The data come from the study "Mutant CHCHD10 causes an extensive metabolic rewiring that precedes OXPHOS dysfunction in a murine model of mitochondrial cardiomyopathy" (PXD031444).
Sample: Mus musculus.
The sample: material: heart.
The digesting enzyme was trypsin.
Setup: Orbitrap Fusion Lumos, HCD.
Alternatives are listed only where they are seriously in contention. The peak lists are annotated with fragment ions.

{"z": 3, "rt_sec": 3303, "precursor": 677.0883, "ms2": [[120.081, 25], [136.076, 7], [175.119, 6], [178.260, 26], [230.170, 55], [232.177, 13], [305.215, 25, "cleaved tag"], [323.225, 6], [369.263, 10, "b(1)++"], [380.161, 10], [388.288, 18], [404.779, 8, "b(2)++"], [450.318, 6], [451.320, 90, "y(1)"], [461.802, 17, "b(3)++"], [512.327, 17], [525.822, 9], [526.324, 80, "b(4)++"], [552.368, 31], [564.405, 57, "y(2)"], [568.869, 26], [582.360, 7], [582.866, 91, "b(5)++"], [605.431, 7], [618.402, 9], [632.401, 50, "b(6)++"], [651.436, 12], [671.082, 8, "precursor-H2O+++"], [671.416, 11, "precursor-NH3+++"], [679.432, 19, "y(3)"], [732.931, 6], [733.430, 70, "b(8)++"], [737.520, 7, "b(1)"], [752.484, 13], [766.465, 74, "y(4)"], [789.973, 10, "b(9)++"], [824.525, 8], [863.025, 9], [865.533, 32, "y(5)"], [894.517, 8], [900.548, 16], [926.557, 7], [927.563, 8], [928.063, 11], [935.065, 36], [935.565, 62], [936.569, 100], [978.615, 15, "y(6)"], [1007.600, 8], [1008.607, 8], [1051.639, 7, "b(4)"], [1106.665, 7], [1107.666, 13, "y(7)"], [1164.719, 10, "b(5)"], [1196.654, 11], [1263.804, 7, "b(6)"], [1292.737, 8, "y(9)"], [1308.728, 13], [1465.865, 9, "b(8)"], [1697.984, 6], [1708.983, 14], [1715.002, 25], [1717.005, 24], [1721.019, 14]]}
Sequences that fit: {"[+304.2071]-K[+304.2071]ANELVSDIK[+304.2071]": "99%"}
Mods: a TMTpro tag on the N-terminus, a TMTpro tag on K1 and a TMTpro tag on K10; Formula: C72[13C]21H160N16[15N]6O26; Calculated monoisotopic mass: 2028.2401 Da; Intensity explained: 51%; Bond coverage: 9 of 9; Measured neutral mass: 2028.243 Da; Order taken from the database: none